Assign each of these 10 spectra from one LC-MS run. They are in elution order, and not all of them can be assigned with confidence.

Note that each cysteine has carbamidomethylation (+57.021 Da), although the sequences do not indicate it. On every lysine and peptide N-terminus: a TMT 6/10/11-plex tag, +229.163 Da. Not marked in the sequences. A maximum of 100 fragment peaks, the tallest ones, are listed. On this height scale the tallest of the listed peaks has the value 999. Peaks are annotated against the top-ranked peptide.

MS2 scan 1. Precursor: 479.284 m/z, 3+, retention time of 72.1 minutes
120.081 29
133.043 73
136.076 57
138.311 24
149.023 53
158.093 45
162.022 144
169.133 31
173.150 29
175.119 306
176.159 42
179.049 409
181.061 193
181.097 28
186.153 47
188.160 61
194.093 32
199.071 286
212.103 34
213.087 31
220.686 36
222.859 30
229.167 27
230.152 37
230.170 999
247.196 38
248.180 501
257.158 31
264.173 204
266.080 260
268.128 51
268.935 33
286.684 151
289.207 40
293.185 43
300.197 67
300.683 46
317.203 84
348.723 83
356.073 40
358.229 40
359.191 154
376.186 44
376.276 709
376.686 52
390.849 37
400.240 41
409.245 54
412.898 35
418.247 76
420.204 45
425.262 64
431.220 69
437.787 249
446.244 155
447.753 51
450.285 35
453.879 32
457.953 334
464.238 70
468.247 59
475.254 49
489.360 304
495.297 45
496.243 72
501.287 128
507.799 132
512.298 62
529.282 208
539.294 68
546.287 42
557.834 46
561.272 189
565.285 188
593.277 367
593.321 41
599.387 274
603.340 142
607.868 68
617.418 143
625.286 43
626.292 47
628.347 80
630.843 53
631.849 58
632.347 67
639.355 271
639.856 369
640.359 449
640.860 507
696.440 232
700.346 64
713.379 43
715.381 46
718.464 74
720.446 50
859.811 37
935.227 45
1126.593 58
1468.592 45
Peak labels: 376.276 = y1 | 489.360 = y2 | 617.418 = y3 | 718.464 = y4 | 437.787 = y5^2 | 495.297 = y6^2 | 317.203 = b1 | 446.244 = b2 | 561.272 = b3 | 359.191 = b4^2 | 700.346 = b4-NH3 | 289.207 = a1 | 418.247 = a2 | 230.170 = cleaved tag
Possible peptides:
#1 SEDRTQLK via the M+1 peak (confidence 0.99)
Modified residues: only the fixed ones
Bonds covered: 7 of 7
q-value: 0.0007
Organism: Homo sapiens

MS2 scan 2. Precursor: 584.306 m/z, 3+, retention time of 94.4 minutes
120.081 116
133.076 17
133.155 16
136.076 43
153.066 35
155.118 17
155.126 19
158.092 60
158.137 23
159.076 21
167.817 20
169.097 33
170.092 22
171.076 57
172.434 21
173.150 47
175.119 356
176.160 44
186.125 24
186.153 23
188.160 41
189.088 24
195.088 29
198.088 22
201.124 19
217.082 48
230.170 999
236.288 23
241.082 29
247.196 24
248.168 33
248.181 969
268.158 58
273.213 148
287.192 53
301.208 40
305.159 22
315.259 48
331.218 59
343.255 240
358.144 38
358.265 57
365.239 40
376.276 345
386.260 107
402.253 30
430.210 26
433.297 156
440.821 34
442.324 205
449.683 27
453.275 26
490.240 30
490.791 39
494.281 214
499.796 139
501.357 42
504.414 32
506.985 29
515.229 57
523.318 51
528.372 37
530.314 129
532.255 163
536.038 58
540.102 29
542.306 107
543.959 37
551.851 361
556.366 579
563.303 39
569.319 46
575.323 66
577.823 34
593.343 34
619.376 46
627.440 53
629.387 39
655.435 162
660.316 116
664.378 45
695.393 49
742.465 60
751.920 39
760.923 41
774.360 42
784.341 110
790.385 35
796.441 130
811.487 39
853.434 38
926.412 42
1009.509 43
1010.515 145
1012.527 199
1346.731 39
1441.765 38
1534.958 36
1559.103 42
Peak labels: 175.119 = y1 | 532.255 = y4 | 660.316 = y6 | 774.360 = y8 | 343.255 = b1 | 442.324 = b2 | 556.366 = b3 | 655.435 = b4 | 742.465 = b5 | 158.092 = y1-NH3 | 515.229 = y4-NH3 | 811.487 = b6-H2O | 315.259 = a1 | 528.372 = a3 | 627.440 = a4 | 358.144 = internal-PME | 230.170 = cleaved tag
Possible peptides:
#1 LVNVSSM(ox)GGGAPMER via the M+1 peak (confidence 0.90)
Modified residues: oxidation on M7
Bonds covered: 9 of 14
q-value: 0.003
Organism: Homo sapiens

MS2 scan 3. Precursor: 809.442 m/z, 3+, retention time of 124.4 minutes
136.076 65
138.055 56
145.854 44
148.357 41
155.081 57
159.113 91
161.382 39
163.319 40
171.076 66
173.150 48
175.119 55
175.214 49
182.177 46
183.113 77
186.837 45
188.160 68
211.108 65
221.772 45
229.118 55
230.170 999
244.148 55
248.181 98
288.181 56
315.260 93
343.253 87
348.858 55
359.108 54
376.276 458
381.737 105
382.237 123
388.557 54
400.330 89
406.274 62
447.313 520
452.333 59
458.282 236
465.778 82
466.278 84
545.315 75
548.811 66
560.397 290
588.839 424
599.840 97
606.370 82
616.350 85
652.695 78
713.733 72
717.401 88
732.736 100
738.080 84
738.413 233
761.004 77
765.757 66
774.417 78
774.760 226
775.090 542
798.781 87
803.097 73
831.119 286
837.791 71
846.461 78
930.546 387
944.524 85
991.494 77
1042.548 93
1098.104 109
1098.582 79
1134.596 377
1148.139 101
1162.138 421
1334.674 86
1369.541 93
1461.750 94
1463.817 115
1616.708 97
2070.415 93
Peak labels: 376.276 = y1 | 606.370 = y3 | 381.737 = y4^2 | 588.839 = y8^2 | 343.253 = b1 | 458.282 = b2 | 545.315 = b3 | 616.350 = b4 | 717.401 = b5 | 774.417 = b6 | 944.524 = b8 | 1334.674 = b12 | 1461.750 = y11-H2O | 315.260 = a1 | 230.170 = cleaved tag | 382.237 = y4^2+i
Possible peptides:
#1 IDSATGAVSTDSVLDRETK via the M+3 peak (confidence 0.99)
Modified residues: only the fixed ones
Bonds covered: 12 of 18
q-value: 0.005
Organism: Homo sapiens

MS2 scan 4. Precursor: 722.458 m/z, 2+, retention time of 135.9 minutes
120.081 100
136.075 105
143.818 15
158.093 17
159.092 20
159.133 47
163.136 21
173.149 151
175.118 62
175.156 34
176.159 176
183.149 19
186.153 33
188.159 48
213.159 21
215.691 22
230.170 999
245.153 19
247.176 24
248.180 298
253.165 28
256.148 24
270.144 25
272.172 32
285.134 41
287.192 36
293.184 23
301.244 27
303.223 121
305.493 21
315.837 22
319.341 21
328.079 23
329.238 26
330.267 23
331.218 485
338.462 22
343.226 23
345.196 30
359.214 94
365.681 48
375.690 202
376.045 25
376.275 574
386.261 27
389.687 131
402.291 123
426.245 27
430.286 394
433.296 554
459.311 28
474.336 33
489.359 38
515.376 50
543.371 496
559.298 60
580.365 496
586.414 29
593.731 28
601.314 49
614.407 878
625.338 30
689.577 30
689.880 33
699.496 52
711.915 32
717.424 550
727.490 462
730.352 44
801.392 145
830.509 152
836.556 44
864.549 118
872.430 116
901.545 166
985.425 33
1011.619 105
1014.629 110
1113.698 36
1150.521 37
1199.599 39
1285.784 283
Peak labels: 376.275 = y1 | 433.296 = y2 | 580.365 = y3 | 717.424 = y4 | 359.214 = y4^2 | 830.509 = y5 | 901.545 = y6 | 1014.629 = y7 | 1113.698 = y8 | 331.218 = b1 | 430.286 = b2 | 543.371 = b3 | 614.407 = b4 | 727.490 = b5 | 864.549 = b6 | 1011.619 = b7 | 303.223 = a1 | 402.291 = a2 | 515.376 = a3 | 586.414 = a4 | 699.496 = a5 | 836.556 = a6 | 213.159 = internal-VL | 285.134 = internal-HF | 120.081 = imm(F) | 230.170 = cleaved tag
Possible peptides:
#1 TVLAIHFGK (confidence 0.99)
Modified residues: only the fixed ones
Bonds covered: 8 of 8
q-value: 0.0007

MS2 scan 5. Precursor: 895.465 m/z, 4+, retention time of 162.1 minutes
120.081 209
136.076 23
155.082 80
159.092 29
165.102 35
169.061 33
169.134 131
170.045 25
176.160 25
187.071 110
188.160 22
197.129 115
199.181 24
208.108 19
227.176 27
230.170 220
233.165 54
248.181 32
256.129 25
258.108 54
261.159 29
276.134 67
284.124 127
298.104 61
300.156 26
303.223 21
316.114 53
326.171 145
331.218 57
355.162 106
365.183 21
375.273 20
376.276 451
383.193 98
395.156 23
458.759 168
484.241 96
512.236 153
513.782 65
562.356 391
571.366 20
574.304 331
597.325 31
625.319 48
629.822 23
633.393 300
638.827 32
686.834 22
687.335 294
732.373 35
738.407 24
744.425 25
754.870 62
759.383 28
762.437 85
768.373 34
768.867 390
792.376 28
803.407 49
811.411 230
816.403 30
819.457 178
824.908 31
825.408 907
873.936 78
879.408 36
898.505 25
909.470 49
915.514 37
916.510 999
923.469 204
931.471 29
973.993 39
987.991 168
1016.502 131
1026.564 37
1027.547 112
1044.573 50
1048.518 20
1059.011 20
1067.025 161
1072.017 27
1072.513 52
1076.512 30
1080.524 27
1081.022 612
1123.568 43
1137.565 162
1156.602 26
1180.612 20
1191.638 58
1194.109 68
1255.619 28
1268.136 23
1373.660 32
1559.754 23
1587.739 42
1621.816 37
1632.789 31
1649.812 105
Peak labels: 376.276 = y1 | 562.356 = y2 | 633.393 = y3 | 762.437 = y4 | 819.457 = y5 | 916.510 = y6 | 458.759 = y6^2 | 1044.573 = y7 | 1191.638 = y8 | 331.218 = b1 | 574.304 = b3 | 732.373 = b5 | 803.407 = b6 | 931.471 = b7 | 629.822 = b10^2 | 1373.660 = b11 | 687.335 = b11^2 | 768.867 = b12^2 | 1649.812 = b13 | 825.408 = b13^2 | 873.936 = b14^2 | 923.469 = b15^2 | 987.991 = b16^2 | 1016.502 = b17^2 | 1081.022 = b18^2 | 1137.565 = b19^2 | 1194.109 = b20^2 | 744.425 = y4-H2O | 898.505 = y6-H2O | 1026.564 = y7-H2O | 1027.547 = y7-NH3 | 513.782 = y7-H2O^2 | 1632.789 = b13-NH3 | 816.403 = b13-H2O^2 | 1072.017 = b18-H2O^2 | 1072.513 = b18-NH3^2 | 303.223 = a1 | 1621.816 = a13 | 155.082 = internal-PG | 169.061 = internal-EG-H2O | 169.134 = internal-PV-CO | 187.071 = internal-EG | 197.129 = internal-PV | 199.181 = internal-LL-CO | 227.176 = internal-LL | 233.165 = internal-LF-CO | 258.108 = internal-GEA | 261.159 = internal-LF | 276.134 = internal-FQ | 284.124 = internal-PGE | 298.104 = internal-EGE-H2O | 300.156 = internal-GEL | 316.114 = internal-EGE | 326.171 = internal-PVE | 355.162 = internal-PGEA | 383.193 = internal-PVEG | 512.236 = internal-PVEGE | 625.319 = internal-PVEGEL | 120.081 = imm(F) | 136.076 = imm(Y) | 159.092 = imm(W) | 230.170 = cleaved tag
Possible peptides:
#1 TQDGTAQGNRDYIPVEGELLFQPGEAWK via the M+1 peak (confidence 0.99)
Modified residues: only the fixed ones
Bonds covered: 23 of 27
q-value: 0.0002
Organism: Homo sapiens

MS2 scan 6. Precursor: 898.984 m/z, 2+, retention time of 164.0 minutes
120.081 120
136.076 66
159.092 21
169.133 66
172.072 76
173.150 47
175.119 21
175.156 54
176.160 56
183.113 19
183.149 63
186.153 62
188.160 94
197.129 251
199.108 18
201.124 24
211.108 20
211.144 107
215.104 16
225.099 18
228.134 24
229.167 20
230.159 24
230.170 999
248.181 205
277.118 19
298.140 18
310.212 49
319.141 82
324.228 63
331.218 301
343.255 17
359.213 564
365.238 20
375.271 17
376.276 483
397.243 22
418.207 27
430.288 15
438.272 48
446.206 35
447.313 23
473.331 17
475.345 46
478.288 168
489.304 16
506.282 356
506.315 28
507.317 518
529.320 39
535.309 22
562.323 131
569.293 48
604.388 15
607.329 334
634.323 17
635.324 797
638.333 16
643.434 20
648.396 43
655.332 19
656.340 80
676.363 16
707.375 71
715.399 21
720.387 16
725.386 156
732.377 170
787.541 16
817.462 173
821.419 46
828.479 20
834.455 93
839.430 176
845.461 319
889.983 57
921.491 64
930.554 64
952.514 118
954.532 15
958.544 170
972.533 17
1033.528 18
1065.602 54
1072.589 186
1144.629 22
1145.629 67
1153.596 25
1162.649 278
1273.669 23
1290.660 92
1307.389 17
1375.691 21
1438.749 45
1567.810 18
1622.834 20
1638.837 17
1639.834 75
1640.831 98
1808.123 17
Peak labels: 376.276 = y1 | 507.317 = y2 | 725.386 = y3 | 839.430 = y4 | 952.514 = y5 | 1065.602 = y6 | 1162.649 = y7 | 1438.749 = y9 | 359.213 = b1 | 506.282 = b2 | 635.324 = b3 | 732.377 = b4 | 845.461 = b5 | 958.544 = b6 | 1072.589 = b7 | 1290.660 = b8 | 489.304 = y2-H2O | 707.375 = y3-H2O | 821.419 = y4-H2O | 1145.629 = y7-NH3 | 331.218 = a1 | 478.288 = a2 | 607.329 = a3 | 817.462 = a5 | 930.554 = a6 | 889.983 = p-H2O^2 | 183.149 = internal-PL-CO | 211.144 = internal-PL | 228.134 = internal-LN | 277.118 = internal-FE | 324.228 = internal-PLL | 438.272 = internal-PLLN | 446.206 = internal-LNW(diox) | 656.340 = internal-PLLNW(diox) | 120.081 = imm(F) | 159.092 = imm(W) | 230.170 = cleaved tag
Possible peptides:
#1 EFEPLLNW(diox)MK (confidence 0.90)
Modified residues: dioxidation on W8
Bonds covered: 9 of 9
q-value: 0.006
Organism: Homo sapiens

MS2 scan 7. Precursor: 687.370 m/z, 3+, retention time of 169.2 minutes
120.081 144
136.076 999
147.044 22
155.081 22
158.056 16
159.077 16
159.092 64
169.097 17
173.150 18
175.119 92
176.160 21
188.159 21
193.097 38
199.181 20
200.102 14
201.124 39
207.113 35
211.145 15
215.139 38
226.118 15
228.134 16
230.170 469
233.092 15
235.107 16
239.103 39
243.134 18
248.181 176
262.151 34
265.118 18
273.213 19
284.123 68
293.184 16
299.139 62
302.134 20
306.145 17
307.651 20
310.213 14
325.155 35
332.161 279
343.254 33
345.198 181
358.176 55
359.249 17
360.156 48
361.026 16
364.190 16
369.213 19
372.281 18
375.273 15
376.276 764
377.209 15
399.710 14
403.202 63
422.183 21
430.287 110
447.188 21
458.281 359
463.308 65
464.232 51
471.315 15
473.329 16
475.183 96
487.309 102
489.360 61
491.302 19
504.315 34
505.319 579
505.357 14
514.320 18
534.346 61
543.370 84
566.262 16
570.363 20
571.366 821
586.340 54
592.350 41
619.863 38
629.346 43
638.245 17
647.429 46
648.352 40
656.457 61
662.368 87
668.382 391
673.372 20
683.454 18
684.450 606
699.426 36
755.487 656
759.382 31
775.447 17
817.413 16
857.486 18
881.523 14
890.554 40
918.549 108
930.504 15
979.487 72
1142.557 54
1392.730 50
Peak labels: 376.276 = y1 | 505.319 = y2 | 668.382 = y3 | 979.487 = y6 | 1142.557 = y7 | 345.198 = b1 | 458.281 = b2 | 571.366 = b3 | 684.450 = b4 | 755.487 = b5 | 918.549 = b6 | 1392.730 = b10 | 359.249 = y1-NH3 | 487.309 = y2-H2O | 430.287 = a2 | 543.370 = a3 | 656.457 = a4 | 890.554 = a6 | 207.113 = internal-AY-CO | 235.107 = internal-AY | 360.156 = internal-VD(-h2o)Y | 475.183 = internal-YDVD(-h2o) | 136.076 = imm(Y) | 230.170 = cleaved tag
Possible peptides:
#1 DLLIAYYDVD(-h2o)YEK (confidence 0.55)
#2 DLLIAYYD(-h2o)VDYEK (confidence 0.30)
Localization is not certain.
Organism: Homo sapiens

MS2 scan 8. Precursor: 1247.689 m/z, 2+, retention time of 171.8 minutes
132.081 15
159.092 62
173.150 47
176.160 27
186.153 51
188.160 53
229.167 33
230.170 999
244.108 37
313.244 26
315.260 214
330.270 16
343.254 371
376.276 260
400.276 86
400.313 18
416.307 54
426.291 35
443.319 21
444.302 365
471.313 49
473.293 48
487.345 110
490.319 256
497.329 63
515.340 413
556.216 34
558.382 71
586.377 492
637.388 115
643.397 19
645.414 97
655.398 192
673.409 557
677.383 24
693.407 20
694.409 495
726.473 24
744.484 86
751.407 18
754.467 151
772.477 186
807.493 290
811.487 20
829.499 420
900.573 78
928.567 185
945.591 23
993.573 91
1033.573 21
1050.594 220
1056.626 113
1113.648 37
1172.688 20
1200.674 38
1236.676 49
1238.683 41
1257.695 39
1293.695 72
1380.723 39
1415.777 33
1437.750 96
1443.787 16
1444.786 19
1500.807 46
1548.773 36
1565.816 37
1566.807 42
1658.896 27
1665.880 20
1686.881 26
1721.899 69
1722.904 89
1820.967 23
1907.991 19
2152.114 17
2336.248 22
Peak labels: 376.276 = y1 | 490.319 = y2 | 637.388 = y3 | 694.409 = y4 | 807.493 = y5 | 993.573 = y6 | 1050.594 = y7 | 1236.676 = y8 | 1293.695 = y9 | 1380.723 = y10 | 1437.750 = y11 | 1565.816 = y12 | 1721.899 = y14 | 1820.967 = y15 | 1907.991 = y16 | 343.254 = b1 | 444.302 = b2 | 515.340 = b3 | 586.377 = b4 | 673.409 = b5 | 772.477 = b6 | 829.499 = b7 | 928.567 = b8 | 1056.626 = b9 | 1113.648 = b10 | 1200.674 = b11 | 1257.695 = b12 | 1443.787 = b13 | 1500.807 = b14 | 1686.881 = b15 | 473.293 = y2-NH3 | 677.383 = y4-NH3 | 1033.573 = y7-NH3 | 1548.773 = y12-NH3 | 426.291 = b2-H2O | 497.329 = b3-H2O | 655.398 = b5-H2O | 754.467 = b6-H2O | 811.487 = b7-H2O | 315.260 = a1 | 416.307 = a2 | 487.345 = a3 | 558.382 = a4 | 645.414 = a5 | 744.484 = a6 | 900.573 = a8 | 1172.688 = a11 | 1415.777 = a13 | 1658.896 = a15 | 1238.683 = p-NH3^2 | 244.108 = internal-GW | 159.092 = imm(W) | 230.170 = cleaved tag | 1444.786 = b13+i | 1566.807 = y12+i | 1722.904 = y14+i
Possible peptides:
#1 LTAASVGVQGSGWGWLGFNK via the M+1 peak (confidence 0.99)
Modified residues: only the fixed ones
Bonds covered: 19 of 19
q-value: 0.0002
Organism: Homo sapiens

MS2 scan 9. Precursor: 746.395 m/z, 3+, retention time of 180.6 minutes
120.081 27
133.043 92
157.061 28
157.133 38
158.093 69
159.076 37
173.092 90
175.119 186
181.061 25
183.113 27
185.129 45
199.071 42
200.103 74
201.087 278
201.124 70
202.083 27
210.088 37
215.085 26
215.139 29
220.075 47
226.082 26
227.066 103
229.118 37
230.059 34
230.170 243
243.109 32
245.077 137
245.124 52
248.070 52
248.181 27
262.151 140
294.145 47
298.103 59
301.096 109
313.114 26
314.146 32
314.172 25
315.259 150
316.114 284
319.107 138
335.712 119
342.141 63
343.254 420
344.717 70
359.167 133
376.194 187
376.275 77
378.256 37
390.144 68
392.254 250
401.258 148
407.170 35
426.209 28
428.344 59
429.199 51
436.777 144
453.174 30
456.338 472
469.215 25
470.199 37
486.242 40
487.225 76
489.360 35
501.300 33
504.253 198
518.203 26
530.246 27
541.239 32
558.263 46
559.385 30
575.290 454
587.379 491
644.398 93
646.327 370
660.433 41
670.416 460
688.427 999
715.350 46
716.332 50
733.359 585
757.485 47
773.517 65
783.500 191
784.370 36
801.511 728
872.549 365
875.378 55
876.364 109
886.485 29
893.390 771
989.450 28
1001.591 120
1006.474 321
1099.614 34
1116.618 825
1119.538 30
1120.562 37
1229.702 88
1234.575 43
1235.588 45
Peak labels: 175.119 = y1 | 262.151 = y2 | 376.194 = y3 | 504.253 = y4 | 575.290 = y5 | 646.327 = y6 | 733.359 = y7 | 893.390 = y8 | 1006.474 = y9 | 1234.575 = y11 | 343.254 = b1 | 456.338 = b2 | 587.379 = b3 | 688.427 = b4 | 801.511 = b5 | 872.549 = b6 | 1001.591 = b7 | 1116.618 = b8 | 1229.702 = b9 | 158.093 = y1-NH3 | 245.124 = y2-NH3 | 359.167 = y3-NH3 | 486.242 = y4-H2O | 487.225 = y4-NH3 | 558.263 = y5-NH3 | 715.350 = y7-H2O | 716.332 = y7-NH3 | 875.378 = y8-H2O | 876.364 = y8-NH3 | 989.450 = y9-NH3 | 670.416 = b4-H2O | 783.500 = b5-H2O | 315.259 = a1 | 428.344 = a2 | 559.385 = a3 | 660.433 = a4 | 773.517 = a5 | 157.133 = internal-LA-CO | 159.076 = internal-SA | 173.092 = internal-AE-CO | 185.129 = internal-LA | 200.103 = internal-AQ | 201.087 = internal-AE | 201.124 = internal-DL-CO | 202.083 = internal-NS | 215.139 = internal-TL | 220.075 = internal-CS-CO | 227.066 = internal-ED-H2O | 229.118 = internal-DL | 230.059 = internal-CS-H2O | 243.109 = internal-QN | 245.077 = internal-ED | 248.070 = internal-CS | 298.103 = internal-AED-H2O | 301.096 = internal-CSA-H2O | 314.146 = internal-AQN | 314.172 = internal-LAE | 316.114 = internal-AED | 319.107 = internal-CSA | 390.144 = internal-CSAA | 429.199 = internal-LAED | 133.043 = imm(C(cam)) | 230.170 = cleaved tag | 1235.588 = y11+i
Possible peptides:
#1 IIMTLAEDLLCSAAQNSR via the M+2 peak (confidence 0.99)
Modified residues: only the fixed ones
Bonds covered: 17 of 17
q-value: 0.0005
Organism: Homo sapiens

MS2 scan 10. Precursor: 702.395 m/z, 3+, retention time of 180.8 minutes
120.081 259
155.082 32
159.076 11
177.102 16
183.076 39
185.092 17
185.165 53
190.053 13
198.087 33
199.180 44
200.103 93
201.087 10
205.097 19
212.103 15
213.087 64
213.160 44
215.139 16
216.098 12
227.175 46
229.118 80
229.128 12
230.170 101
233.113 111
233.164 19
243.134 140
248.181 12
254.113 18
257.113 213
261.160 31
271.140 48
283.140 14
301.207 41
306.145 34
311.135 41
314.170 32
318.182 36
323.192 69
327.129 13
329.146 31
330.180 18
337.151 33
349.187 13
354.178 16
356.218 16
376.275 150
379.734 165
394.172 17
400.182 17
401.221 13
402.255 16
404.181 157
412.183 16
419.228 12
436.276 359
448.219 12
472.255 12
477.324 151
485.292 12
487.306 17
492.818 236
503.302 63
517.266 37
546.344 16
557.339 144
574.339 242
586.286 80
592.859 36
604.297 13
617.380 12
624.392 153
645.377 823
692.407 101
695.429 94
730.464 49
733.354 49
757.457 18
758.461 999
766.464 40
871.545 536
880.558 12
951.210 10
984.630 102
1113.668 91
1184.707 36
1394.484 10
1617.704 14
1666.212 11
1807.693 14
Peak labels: 233.113 = y2 | 301.207 = b1 | 402.255 = b2 | 503.302 = b3 | 574.339 = b4 | 645.377 = b5 | 758.461 = b6 | 871.545 = b7 | 984.630 = b8 | 1113.668 = b9 | 1184.707 = b10 | 485.292 = b3-H2O | 546.344 = a4 | 617.380 = a5 | 730.464 = a6 | 159.076 = internal-TG | 177.102 = internal-GF-CO | 183.076 = internal-EA-H2O | 185.165 = internal-LV-CO | 199.180 = internal-LL-CO | 200.103 = internal-AQ | 201.087 = internal-EA | 205.097 = internal-GF | 213.160 = internal-LV | 215.139 = internal-LE-CO | 227.175 = internal-LL | 233.164 = internal-FL-CO | 243.134 = internal-LE | 261.160 = internal-FL | 271.140 = internal-AQA | 306.145 = internal-TGF | 311.135 = internal-EAQ-H2O | 314.170 = internal-LEA | 318.182 = internal-GFL | 329.146 = internal-EAQ | 356.218 = internal-LLE | 400.182 = internal-EAQA | 419.228 = internal-TGFL | 120.081 = imm(F) | 230.170 = cleaved tag
Possible peptides:
#1 ATTAALLLEAQAATGFLVD (confidence 0.99)
Modified residues: only the fixed ones
Bonds covered: 11 of 18
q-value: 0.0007
Organism: Homo sapiens

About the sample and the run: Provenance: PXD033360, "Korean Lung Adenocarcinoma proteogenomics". The material is from Homo sapiens. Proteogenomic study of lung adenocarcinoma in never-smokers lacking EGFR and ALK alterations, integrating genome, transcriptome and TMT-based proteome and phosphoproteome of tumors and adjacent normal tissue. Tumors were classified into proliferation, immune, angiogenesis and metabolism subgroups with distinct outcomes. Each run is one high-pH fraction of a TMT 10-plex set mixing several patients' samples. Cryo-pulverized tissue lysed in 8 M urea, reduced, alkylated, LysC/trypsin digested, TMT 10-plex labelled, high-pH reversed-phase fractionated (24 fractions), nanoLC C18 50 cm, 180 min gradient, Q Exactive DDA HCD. Conditions of this sample: material: lung tissue; clinical group: never-smoker lung adenocarcinoma without EGFR or ALK alteration; extract: tryptic peptides, high-pH reversed-phase fraction, global proteome; fraction: 6. For digestion, trypsin was used. Spectra were recorded on Q Exactive using HCD fragmentation.